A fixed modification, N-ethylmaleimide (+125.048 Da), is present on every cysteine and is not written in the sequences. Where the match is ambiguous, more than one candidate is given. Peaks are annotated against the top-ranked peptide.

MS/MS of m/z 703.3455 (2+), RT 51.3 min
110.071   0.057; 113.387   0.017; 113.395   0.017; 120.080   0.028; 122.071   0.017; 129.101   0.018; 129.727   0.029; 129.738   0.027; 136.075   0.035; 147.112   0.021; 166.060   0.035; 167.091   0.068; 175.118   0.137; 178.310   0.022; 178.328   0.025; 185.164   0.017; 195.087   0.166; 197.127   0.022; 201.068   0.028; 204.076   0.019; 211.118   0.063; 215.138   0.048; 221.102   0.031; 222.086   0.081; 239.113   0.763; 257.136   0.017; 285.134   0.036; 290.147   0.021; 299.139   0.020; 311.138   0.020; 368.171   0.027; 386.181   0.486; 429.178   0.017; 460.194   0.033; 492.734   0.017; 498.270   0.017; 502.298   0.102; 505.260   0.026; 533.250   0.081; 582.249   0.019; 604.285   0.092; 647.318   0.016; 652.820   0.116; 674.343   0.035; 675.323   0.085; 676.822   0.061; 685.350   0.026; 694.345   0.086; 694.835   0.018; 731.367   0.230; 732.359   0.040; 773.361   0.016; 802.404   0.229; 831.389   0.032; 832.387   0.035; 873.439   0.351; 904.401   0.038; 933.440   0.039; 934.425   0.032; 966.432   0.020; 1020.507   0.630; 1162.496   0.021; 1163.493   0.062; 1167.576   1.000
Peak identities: 175.118 = y1 +R; 290.147 = y2 +D; 502.298 = y4 +LV; 674.343 = y6 +GD; 731.367 = y7 +G; 802.404 = y8 +A; 873.439 = y9 +A; 1020.507 = y10 +F; 1167.576 = y11 +F; 652.820 = y12(2+) +H; 239.113 = b2 +TH; 386.181 = b3 +F; 533.250 = b4 +F; 604.285 = b5 +A; 675.323 = b6 +A; 221.102 = b2-H2O; 368.171 = b3-H2O; 211.118 = a2; 694.345 = prec-H2O(2+); 694.835 = prec-NH3(2+); 285.134 = int HF; 110.071 = imm H; 120.080 = imm F
Putative peptide: THFFAAGGDLVDR, probability 99%
Modified residues: none
Monoisotopic mass: 1404.6786 Da
Explained intensity: 78%
Bonds covered: 10 of 12
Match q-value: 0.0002
Precursor neutral mass: 1404.676 Da

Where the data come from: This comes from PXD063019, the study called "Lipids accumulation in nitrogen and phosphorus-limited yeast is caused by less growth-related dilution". The study covers Yarrowia lipolytica and Rhodotorula toruloides. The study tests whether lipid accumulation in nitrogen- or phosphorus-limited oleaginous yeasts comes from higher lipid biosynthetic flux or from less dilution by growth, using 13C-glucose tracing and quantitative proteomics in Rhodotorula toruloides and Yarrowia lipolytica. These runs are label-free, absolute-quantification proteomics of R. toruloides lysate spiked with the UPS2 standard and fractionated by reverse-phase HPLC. The sample: strain: IFO0880; material: cells; method: label-free data-dependent acquisition, Orbitrap Fusion Lumos. The digestion used trypsin. Fragmentation = HCD.